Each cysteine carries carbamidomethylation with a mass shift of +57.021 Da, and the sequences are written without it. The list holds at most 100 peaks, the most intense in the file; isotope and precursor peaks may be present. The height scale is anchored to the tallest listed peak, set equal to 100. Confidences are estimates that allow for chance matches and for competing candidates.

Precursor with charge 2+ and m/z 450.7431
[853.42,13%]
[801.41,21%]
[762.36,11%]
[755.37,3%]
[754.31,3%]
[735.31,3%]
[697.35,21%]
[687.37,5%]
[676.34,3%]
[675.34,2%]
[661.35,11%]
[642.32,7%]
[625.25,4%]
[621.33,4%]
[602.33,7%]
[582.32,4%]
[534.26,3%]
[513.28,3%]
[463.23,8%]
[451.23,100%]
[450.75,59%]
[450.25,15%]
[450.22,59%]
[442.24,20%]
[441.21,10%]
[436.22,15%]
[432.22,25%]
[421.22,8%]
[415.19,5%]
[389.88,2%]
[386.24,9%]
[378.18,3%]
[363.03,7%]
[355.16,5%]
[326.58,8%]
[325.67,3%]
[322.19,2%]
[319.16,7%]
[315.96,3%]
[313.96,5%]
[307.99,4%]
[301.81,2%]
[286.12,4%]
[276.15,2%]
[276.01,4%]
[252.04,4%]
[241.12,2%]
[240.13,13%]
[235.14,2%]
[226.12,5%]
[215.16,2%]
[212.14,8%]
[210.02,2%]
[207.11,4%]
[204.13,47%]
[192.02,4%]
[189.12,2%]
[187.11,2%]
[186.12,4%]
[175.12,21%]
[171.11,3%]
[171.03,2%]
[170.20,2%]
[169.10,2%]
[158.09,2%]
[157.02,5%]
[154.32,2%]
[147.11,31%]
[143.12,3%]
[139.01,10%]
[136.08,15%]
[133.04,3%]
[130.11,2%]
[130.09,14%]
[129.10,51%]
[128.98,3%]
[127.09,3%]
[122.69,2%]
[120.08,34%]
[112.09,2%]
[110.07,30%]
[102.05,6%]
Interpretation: [Delta:H(2)C(2)]-VNDKVDGK 0.55
Explained peaks:
* 147.11 = y1 +K
* 204.13 = y2 +G
* 319.16 = y3 +D
* 661.35 = y6 +DKV
* 240.13 = b2 +[Delta:H(2)C(2)]-VN
* 355.16 = b3 +D
* 582.32 = b5 +KV
* 697.35 = b6 +D
* 129.10 = y1-H2O
* 130.09 = y1-NH3
* 186.12 = y2-H2O
* 187.11 = y2-NH3
* 212.14 = a2
* 130.11 = y1-H2O isotope

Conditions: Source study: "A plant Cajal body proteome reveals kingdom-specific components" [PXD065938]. The sample was prepared from Nicotiana benthamiana. Sample conditions: material: leaf nuclear fractions and isolated Cajal bodies; extract: fluorescence-activated sorted nuclei and particles, crosslink reversed; method: label-free, Orbitrap Exploris 480, top20 HCD; pooled peak list. Protein cleavage by trypsin. Fragment m/z values are singly charged equivalents where a charge could be assigned, and as recorded otherwise.